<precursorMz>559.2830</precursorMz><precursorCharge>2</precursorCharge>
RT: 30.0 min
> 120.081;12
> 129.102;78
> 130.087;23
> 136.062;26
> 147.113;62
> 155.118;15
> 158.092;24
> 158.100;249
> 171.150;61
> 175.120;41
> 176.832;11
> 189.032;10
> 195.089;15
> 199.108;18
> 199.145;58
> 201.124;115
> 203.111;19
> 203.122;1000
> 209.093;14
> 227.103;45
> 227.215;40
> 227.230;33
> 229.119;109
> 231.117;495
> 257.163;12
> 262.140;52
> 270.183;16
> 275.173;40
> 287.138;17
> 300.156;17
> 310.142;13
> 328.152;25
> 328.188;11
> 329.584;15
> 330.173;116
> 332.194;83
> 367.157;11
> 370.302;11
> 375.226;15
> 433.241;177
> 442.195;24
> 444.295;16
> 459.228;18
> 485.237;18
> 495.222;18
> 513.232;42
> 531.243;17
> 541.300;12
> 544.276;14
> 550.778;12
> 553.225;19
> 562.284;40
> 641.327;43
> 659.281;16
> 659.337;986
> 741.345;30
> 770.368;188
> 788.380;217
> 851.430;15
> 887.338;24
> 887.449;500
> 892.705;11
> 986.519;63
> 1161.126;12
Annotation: 147.113 = y1 +K, 275.173 = y3 +GA, 332.194 = y4 +G, 433.241 = y5 +T, 562.284 = y6 +E, 659.337 = y7 +P, 330.173 = y7 2+, 788.380 = y8 +E, 887.449 = y9 +V, 986.519 = y10 +V, 231.117 = b2 +MV, 459.228 = b4 +VE, 129.102 = y1-H2O, 130.087 = y1-NH3, 201.124 = y2-NH3, 257.163 = y3-H2O, 544.276 = y6-H2O, 641.327 = y7-H2O, 770.368 = y8-H2O, 203.122 = a2, 171.150 = internal VV-CO, 199.108 = internal EP-CO, 199.145 = internal VV, 209.093 = internal EP-H2O, 227.103 = internal EP, 229.119 = internal VE, 287.138 = internal TGGA, 310.142 = internal PET-H2O, 328.152 = internal PET, 328.188 = internal VVE, 442.195 = internal PETGG, 513.232 = internal PETGGA
Peptide call: MVVEPETGGAK (99%)
Modifications: none | Chemical formula: C47H80N12O17S | Monoisotopic mass: 1116.5485 Da | Share of listed intensity explained: 85% | Backbone bonds with an ion: 9 of 10 | Organism: Danio rerio | Order not fixed by the main ion series: G9-A10

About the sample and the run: Sample source (organism): Danio rerio. Digest: trypsin. Precursors were fragmented using HCD.